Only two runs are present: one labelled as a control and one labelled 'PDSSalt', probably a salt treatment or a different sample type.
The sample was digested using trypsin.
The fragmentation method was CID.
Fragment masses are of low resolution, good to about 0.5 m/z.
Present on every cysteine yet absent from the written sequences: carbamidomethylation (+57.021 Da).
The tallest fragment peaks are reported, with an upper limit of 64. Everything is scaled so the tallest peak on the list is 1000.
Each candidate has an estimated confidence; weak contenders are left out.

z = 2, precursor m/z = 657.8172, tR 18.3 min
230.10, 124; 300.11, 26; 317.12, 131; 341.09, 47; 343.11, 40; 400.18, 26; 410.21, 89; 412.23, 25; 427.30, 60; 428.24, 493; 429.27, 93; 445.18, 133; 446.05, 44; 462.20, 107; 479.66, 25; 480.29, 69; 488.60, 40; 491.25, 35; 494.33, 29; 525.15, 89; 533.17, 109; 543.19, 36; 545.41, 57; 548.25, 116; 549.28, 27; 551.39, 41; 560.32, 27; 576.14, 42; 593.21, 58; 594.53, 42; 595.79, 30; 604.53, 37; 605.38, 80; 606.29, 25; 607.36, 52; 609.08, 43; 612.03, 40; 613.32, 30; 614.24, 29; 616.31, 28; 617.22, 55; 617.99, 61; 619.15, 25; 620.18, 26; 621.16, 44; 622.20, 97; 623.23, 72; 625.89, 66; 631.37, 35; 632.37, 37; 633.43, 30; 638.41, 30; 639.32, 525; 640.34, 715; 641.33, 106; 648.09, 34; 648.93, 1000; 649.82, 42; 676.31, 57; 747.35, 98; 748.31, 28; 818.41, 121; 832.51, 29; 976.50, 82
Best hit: QPIGTAAQGGGDDK
Match probability: 99%
Other contenders: nothing close
Calculated mass: 1313.6212 Da
Precursor mass error: -1.0 ppm
Intensity explained: 36%
Neutral mass: 1313.620 Da
Annotated peaks: b5-NH3 (480.29), y5 (491.25), y6 (548.25), y6 isotope (549.28), b6-NH3 (551.39), b7 (639.32), precursor-H2O 2+ (648.93), y7 (676.31), y8 (747.35), y8 isotope (748.31), y9 (818.41), y11 (976.50)